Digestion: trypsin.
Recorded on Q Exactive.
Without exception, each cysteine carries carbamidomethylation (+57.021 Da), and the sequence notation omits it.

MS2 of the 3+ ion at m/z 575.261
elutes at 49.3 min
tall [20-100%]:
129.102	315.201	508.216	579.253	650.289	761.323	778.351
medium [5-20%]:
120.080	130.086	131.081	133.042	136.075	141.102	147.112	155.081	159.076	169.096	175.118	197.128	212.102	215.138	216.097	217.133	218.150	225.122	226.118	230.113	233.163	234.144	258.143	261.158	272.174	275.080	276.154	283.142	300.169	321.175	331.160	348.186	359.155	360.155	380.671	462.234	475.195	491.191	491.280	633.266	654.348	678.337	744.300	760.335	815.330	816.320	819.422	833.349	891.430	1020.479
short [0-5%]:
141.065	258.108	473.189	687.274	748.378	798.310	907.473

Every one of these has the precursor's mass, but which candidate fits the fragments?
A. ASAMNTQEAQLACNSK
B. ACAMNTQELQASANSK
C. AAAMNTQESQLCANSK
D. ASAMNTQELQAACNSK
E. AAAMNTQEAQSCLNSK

D, peptide ASAMNTQELQAACNSK. Matching b and y ions: 11 for A, 3 for B, 4 for C, 13 for D and 3 for E.

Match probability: 99%
Peak annotations: y6 650.289 | y7-NH3 761.323 | y5 579.253 | y4 508.216 | y7 778.351 | y1-H2O 129.102 | b3-H2O 212.102 | y1 147.112 | y3 348.186 | b3 230.113 | y2 234.144 | y8 891.430 | y1-NH3 130.086 | b8-NH3 816.320 | y7-H2O 760.335 | b8 833.349 | b2 159.076 | y3-NH3 331.160 | internal-NT 216.097 | y4-NH3 491.191 | b8-H2O 815.330 | y7-H2O 2+ 380.671 | y9 1020.479 | internal-TQE 359.155 | internal-CN 275.080 | a2 131.081 | C(cam) immonium 133.042 | b5 475.195 | y6-NH3 633.266 | internal-QE 258.108 | b2-H2O 141.065 | b7-NH3 687.274